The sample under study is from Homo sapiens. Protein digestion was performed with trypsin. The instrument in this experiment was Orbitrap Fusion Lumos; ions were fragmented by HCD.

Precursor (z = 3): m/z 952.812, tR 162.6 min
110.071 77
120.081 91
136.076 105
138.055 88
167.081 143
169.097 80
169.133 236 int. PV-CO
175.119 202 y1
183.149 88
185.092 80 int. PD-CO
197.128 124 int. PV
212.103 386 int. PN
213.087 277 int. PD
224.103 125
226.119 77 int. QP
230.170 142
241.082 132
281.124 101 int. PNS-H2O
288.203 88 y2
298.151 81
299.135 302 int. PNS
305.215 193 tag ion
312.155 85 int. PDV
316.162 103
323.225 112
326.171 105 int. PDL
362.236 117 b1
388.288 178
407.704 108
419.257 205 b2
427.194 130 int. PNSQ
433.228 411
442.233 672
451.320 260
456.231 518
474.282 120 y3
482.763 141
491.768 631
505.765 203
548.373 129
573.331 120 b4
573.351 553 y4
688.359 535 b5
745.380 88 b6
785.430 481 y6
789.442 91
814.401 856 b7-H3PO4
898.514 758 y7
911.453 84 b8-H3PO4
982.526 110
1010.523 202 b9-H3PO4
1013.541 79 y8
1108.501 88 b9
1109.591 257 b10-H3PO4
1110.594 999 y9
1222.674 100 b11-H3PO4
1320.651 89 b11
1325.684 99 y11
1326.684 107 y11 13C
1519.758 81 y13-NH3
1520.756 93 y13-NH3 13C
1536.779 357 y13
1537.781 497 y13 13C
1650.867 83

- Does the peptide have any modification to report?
  Yes, record a TMTpro tag on the N-terminus and phosphorylation on S7.

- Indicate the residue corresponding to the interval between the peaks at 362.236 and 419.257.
  Gap 57.021: glycine (G), residue mass 57.021.

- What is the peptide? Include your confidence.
  [+304.2071]-GGPGDGS[+79.9663]PVVLPNSQPDLPDVWLR
Est. probability: 99%